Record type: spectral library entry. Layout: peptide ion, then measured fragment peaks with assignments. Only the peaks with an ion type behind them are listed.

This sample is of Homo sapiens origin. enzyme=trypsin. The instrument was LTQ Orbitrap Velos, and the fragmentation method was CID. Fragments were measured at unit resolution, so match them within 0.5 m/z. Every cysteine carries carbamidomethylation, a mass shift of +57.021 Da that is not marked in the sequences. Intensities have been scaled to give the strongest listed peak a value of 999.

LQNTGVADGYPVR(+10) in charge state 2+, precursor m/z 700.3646
225.1, 59 = b2-NH3
242.3, 112 = b2
381.3, 326 = y3
382.4, 59 = y3+i
439.2, 38 = b4-H2O
457.2, 23 = b4
496.2, 24 = b5-H2O
544.3, 84 = y4
570.9, 145 = y11-H2O^2
585.4, 25 = a6
595.4, 87 = b6-H2O
596.3, 153 = b6-NH3
597.3, 52 = b6-NH3+i
601.3, 394 = y5
602.3, 97 = y5+i
613.3, 65 = b6
614.5, 33 = b6+i
666.3, 41 = b7-H2O
716.3, 239 = y6
717.3, 53 = y6+i
769.4, 25 = y7-H2O
781.4, 35 = b8-H2O
787.4, 999 = y7
788.5, 278 = y7+i
799.4, 61 = b8
800.4, 33 = b8+i
856.4, 22 = b9
886.4, 206 = y8
887.4, 81 = y8+i
943.5, 369 = y9
944.5, 146 = y9+i
1001.5, 101 = b10-H2O
1002.5, 110 = b10-NH3
1003.4, 60 = b10-NH3+i
1019.4, 98 = b10
1020.4, 37 = b10+i
1044.5, 130 = y10
1045.4, 93 = y10+i
1140.5, 113 = y11-H2O
1141.5, 117 = y11-NH3
1142.6, 24 = y11-NH3+i
1158.5, 410 = y11
1159.5, 247 = y11+i
1198.5, 22 = b12-NH3
1215.6, 41 = b12
Estimated probability: 0.99

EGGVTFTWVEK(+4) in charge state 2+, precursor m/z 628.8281
280.2, 57 = y2
343.2, 70 = b4
379.3, 90 = y3
426.2, 377 = b5-H2O
427.2, 132 = b5-H2O+i
565.2, 306 = y4
573.2, 112 = b6-H2O
666.3, 789 = y5
795.4, 72 = y6-H2O
813.4, 819 = y6
814.4, 445 = y6+i
860.4, 82 = b8-H2O
896.4, 77 = y7-H2O
897.4, 84 = y7-NH3
914.4, 999 = y7
915.4, 717 = y7+i
Estimated probability: 0.99

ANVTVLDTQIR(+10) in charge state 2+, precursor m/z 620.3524
186.2, 38 = b2
285.2, 67 = b3
368.2, 100 = b4-H2O
386.3, 64 = b4
426.3, 76 = y3
467.2, 278 = b5-H2O
485.2, 116 = b5
486.2, 42 = b5+i
527.3, 269 = y4
528.2, 35 = y4+i
580.3, 97 = b6-H2O
581.3, 167 = b6-NH3
582.3, 43 = b6-NH3+i
642.3, 539 = y5
643.3, 108 = y5+i
737.4, 84 = y6-H2O
755.4, 999 = y6
756.3, 283 = y6+i
814.3, 40 = b8
815.4, 24 = b8+i
836.5, 25 = y7-H2O
854.4, 259 = y7
855.4, 75 = y7+i
937.5, 36 = y8-H2O
942.4, 36 = b9
955.5, 387 = y8
956.5, 129 = y8+i
1054.5, 60 = y9
1055.5, 65 = b10
1056.5, 46 = b10+i
Estimated probability: 0.99